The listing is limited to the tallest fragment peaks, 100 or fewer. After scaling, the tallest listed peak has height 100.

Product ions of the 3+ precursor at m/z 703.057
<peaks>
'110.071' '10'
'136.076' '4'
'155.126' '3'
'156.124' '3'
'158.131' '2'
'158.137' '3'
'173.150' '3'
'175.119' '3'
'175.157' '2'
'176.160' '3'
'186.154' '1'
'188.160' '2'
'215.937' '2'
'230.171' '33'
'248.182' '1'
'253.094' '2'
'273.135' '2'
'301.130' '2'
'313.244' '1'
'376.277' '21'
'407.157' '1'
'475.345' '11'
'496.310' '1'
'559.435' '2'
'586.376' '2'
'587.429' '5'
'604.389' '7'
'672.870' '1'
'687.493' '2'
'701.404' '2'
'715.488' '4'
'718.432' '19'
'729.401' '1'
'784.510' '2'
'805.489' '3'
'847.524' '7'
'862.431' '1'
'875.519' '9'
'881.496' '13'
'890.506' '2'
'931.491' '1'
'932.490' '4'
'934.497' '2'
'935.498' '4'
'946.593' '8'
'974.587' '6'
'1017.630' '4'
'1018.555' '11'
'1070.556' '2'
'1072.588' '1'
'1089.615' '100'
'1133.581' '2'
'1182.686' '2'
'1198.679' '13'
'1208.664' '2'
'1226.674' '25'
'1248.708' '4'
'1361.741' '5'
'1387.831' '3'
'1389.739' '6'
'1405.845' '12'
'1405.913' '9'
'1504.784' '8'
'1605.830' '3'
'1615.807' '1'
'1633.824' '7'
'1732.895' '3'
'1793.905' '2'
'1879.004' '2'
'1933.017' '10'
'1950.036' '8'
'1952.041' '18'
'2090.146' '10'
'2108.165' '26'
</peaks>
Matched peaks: 376.28 (y(1) +K[TMT6plex]); 475.35 (y(2) +V); 604.39 (y(3) +E); 718.43 (y(4) +N); 881.50 (y(5) +Y); 1018.56 (y(6) +H); 1133.58 (y(7) +D); 587.43 (b(1) +[TMT6plex]-K[TMT6plex]); 715.49 (b(2) +Q); 875.52 (b(3) +C[Carbamidomethyl]); 974.59 (b(4) +V); 1089.62 (b(5) +D); 1226.67 (b(6) +H); 1389.74 (b(7) +Y); 586.38 (y(3)-H2O); 701.40 (y(4)-NH3); 1072.59 (b(5)-NH3); 1208.66 (b(6)-H2O); 1615.81 (b(9)-NH3); 559.44 (a(1)); 687.49 (a(2)); 847.52 (a(3)); 946.59 (a(4)); 1198.68 (a(6)); 1361.74 (a(7)); 253.09 (internal DH); 273.14 (internal HY-CO); 301.13 (internal HY); 407.16 (internal YNE); 110.07 (H immonium); 136.08 (Y immonium); 230.17 (tag ion)
Best match: [TMT6plex]-K[TMT6plex]QC[Carbamidomethyl]VDHYNEVK[TMT6plex]
Estimated confidence: 99%
Not ruled out: none in contention
Calculated mass: 2106.1500 Da
Bond coverage: 10 of 10
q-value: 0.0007
Species: Homo sapiens
Measured neutral mass: 2106.149 Da

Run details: Source species: Homo sapiens. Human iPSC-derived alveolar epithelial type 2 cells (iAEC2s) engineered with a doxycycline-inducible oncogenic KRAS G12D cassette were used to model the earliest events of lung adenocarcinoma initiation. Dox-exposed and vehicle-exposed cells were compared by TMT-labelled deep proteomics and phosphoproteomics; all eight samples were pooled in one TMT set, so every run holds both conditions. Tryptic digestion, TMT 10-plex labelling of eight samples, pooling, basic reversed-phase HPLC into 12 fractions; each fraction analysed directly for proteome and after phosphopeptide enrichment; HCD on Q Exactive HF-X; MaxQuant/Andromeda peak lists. Proteolysis was carried out with trypsin. Acquisition was done on Q Exactive HF-X. Fragment peaks have been charge-reduced to 1+ wherever their charge could be determined.